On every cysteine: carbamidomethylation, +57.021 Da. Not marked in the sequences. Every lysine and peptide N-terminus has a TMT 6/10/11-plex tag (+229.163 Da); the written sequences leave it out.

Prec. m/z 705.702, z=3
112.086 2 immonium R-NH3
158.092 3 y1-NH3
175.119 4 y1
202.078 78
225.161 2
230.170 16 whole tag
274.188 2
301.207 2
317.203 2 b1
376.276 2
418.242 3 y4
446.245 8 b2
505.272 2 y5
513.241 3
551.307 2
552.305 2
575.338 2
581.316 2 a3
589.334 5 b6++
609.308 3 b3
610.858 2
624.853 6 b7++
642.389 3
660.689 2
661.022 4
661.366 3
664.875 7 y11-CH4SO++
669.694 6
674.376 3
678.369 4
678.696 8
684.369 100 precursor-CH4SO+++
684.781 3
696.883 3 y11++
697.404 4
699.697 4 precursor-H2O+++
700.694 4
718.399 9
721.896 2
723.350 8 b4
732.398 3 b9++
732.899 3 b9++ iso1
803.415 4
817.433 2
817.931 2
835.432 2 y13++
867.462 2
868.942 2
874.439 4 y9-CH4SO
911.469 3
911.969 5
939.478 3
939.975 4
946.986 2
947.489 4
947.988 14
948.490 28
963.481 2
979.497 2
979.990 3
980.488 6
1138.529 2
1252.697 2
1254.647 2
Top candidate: SEYNPKATNM(+15.99)SVSGR
Confidence in the match: strong, 90%
PTMs: oxidation on M10
Calculated monoisotopic mass: 2114.0832 Da
Explained intensity: 44%
Bonds covered: 10 of 14
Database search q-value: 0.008
Precursor neutral mass: 2114.084 Da

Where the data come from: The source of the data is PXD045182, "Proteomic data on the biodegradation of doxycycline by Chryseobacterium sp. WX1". Taxonomy: Chryseobacterium sp. P567. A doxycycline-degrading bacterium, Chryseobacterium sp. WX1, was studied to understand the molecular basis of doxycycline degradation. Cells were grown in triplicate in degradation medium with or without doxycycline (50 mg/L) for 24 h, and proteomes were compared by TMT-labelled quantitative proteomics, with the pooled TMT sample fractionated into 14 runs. Experimental condition: strain: WX1; material: cells; time: 24 h; medium: doxycycline degradation medium. The digest was prepared with trypsin. The instrument was Orbitrap Exploris 480, and the fragmentation method was HCD.